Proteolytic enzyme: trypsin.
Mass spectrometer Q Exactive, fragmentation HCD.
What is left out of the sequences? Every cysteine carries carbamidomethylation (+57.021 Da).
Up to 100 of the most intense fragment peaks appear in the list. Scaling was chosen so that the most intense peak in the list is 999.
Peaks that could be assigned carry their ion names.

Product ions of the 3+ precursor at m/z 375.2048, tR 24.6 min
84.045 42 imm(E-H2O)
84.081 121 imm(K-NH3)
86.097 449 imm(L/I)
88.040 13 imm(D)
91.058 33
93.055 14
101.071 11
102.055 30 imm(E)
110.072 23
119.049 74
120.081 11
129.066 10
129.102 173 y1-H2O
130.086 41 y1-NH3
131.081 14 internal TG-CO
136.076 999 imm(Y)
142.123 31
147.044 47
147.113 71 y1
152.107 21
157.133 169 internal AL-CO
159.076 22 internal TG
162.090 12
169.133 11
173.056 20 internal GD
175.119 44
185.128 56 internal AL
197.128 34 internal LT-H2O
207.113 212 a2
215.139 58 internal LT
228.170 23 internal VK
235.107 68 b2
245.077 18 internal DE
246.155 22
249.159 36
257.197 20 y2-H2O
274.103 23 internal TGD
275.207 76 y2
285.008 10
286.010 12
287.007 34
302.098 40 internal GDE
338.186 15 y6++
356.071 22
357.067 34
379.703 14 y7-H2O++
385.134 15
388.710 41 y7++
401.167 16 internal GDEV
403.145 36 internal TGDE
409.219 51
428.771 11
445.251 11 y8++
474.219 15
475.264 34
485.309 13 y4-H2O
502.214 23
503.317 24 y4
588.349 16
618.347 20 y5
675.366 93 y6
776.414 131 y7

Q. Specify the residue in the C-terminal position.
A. Residue: lysine (K).

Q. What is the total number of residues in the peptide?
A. Number of residues: 10.

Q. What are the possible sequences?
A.
1) YALTGDEVKK 99%